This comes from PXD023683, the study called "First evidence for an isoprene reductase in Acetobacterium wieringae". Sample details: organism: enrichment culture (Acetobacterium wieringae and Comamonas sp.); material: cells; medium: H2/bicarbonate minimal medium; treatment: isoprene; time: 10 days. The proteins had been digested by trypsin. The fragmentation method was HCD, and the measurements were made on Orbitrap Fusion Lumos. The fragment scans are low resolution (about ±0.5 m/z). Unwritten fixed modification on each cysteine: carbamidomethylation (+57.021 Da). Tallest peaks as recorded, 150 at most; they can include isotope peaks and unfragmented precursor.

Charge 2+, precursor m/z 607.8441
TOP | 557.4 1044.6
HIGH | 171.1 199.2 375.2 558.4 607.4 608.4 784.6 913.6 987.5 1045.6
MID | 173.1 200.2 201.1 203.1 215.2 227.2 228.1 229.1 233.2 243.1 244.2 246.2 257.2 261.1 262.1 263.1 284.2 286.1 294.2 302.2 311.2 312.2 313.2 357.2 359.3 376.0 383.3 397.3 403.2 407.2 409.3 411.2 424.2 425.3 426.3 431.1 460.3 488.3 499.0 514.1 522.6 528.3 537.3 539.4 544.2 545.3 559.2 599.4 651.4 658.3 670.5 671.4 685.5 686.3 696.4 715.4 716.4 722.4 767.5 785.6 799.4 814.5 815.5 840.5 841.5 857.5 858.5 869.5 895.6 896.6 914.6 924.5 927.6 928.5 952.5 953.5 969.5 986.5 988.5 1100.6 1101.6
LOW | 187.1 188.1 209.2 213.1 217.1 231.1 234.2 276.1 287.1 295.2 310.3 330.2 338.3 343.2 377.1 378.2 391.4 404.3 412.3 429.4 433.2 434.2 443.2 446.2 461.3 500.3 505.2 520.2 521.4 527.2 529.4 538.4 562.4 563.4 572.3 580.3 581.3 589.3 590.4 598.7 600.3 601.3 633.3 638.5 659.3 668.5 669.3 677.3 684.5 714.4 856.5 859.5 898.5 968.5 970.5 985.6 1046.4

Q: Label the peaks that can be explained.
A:
m/z 557.4: y5
m/z 1044.6: y9
m/z 913.6: y8
m/z 784.6: y7
m/z 1045.6: y9 M+1
m/z 171.1: b2
m/z 558.4: y5 M+1
m/z 785.6: y7 M+1
m/z 914.6: y8 M+1
m/z 670.5: y6
m/z 460.3: y4
m/z 969.5: b9
m/z 895.6: y8-H2O
m/z 539.4: y5-H2O
m/z 767.5: y7-NH3
m/z 302.2: b3
m/z 545.3: b5
m/z 671.4: y6 M+1
m/z 359.3: y3
m/z 246.2: y2
m/z 431.1: b4
m/z 284.2: b3-H2O
m/z 952.5: b9-NH3
m/z 528.3: b5-NH3
m/z 658.3: b6
m/z 403.2: a4
m/z 970.5: b9 M+1
m/z 461.3: y4 M+1
m/z 856.5: b8

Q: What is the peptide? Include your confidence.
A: AVMENIPTLVK
Conf.: 99%
Could also be: -

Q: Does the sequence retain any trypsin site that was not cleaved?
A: Missed cleavages: none.

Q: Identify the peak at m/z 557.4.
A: m/z 557.4 is identified as y5, representing the last 5 residues (PTLVK), charge 1+.

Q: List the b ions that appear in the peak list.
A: b2, b3, b4, b5, b6, b8 and b9.

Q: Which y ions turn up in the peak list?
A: y2, y3, y4, y5, y6, y7, y8 and y9.